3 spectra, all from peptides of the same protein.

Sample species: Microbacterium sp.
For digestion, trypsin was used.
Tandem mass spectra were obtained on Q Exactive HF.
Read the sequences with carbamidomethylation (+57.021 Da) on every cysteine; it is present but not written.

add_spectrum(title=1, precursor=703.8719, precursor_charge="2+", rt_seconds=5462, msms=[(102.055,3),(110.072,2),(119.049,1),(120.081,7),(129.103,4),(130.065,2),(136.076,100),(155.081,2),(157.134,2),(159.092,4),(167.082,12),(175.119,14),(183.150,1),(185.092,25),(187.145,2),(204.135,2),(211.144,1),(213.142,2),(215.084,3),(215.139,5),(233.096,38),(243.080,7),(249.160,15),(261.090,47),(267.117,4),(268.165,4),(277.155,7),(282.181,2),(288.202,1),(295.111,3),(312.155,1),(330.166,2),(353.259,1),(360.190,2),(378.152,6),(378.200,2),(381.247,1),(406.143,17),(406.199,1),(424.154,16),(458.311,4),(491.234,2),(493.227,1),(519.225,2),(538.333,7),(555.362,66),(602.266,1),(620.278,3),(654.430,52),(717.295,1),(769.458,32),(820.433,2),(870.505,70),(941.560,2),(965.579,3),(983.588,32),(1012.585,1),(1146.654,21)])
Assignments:
a1	102.055
imm(Y)	136.076
int PG	155.081
y1	175.119
int LT-CO	187.145
int LT	215.139
a2	233.096
b2-H2O	243.080
int YL-CO	249.160
b2	261.090
int MY-CO	267.117
int PGL	268.165
int YL	277.155
y2	288.202
int MY	295.111
int DVP	312.155
int LTD	330.166
int YLT-H2O	360.190
int YLT	378.200
b3-H2O	406.143
b3	424.154
y4	458.311
int YLTD	493.227
b4-H2O	519.225
y5-NH3	538.333
y5	555.362
b5-H2O	620.278
y6	654.430
y7	769.458
y8	870.505
y9-H2O	965.579
y9	983.588
y10	1146.654
Top hit: EMYLTDVPGLLR (99%)

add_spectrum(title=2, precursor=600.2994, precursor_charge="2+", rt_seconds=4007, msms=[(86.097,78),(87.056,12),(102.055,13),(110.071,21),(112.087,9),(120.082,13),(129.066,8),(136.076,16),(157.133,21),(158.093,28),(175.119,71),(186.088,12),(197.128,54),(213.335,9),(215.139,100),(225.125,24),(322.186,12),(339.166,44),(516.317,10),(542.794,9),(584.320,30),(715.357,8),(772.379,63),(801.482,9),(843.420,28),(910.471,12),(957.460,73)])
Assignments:
imm(L/I)	86.097
imm(N)	87.056
a1	102.055
imm(R-NH3)	112.087
imm(F)	120.082
int AG	129.066
imm(Y)	136.076
y1-NH3	158.093
y1	175.119
int NA	186.088
a2	215.139
b2-H2O	225.125
y2	322.186
b3-H2O	339.166
y4	584.320
y5	715.357
y6	772.379
y7	843.420
y8	957.460
Top hit: EINAGMYVFR (99%)

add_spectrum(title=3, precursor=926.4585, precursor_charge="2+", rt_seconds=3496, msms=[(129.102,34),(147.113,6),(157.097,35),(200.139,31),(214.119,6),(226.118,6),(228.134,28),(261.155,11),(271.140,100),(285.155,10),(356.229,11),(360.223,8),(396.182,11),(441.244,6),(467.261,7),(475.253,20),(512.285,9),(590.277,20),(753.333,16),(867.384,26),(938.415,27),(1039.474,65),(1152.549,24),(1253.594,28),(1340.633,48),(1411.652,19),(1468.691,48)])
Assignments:
a2	129.102
y1	147.113
b2	157.097
int NL-CO	200.139
int VN	214.119
int NL	228.134
y2	261.155
b3	271.140
int NLG	285.155
y3	360.223
b5	441.244
y4	475.253
b6	512.285
y5	590.277
y6	753.333
y7	867.384
y8	938.415
y9	1039.474
y10	1152.549
y11	1253.594
y12	1340.633
y13	1411.652
y14	1468.691
Top hit: GVNLGASTITANYDDVNK (99%)

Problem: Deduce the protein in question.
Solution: Bifunctional protein GlmU (glmU, A0AAD3ZY69, Microbacterium maritypicum).

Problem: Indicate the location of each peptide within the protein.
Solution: EINAGMYVFR (174-183), EMYLTDVPGLLR (202-213), GVNLGASTITANYDDVNK (381-398).

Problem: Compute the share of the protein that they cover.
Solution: Coverage by residue: 40 of 476 (8%).